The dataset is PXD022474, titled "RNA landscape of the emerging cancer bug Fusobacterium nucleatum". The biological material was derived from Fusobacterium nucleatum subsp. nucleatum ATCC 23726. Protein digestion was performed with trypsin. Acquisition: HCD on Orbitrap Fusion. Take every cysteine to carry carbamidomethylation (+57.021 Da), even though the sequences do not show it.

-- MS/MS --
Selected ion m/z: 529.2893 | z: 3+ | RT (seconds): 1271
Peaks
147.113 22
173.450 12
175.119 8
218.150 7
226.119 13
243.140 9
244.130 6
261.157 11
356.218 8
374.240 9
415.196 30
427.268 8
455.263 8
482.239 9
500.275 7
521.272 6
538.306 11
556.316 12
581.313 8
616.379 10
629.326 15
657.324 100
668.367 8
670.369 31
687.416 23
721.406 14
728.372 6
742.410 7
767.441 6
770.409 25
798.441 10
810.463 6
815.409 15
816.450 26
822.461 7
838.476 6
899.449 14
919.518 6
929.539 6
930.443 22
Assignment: REEIEIEANKINK [99%]
Formula: C67H116N20O24
Calculated monoisotopic mass: 1584.8471 Da
Source protein: Riboflavin biosynthesis protein RibBA (ribA, D5RAX5)
Protein positions: 370-382
Residues the ladder does not order: R1-E3, I4-E5, N9-K10
Fragment annotation:
* 147.113 = y_1
* 244.130 = y_2-NH3
* 261.157 = y_2
* 356.218 = internal IEI
* 374.240 = y_3
* 415.196 = b_3
* 427.268 = internal ANKI
* 616.379 = y_5
* 629.326 = a_5
* 657.324 = b_5
* 687.416 = y_6
* 742.410 = a_6
* 770.409 = b_6
* 798.441 = y_7-H2O
* 816.450 = y_7
* 899.449 = b_7
* 929.539 = y_8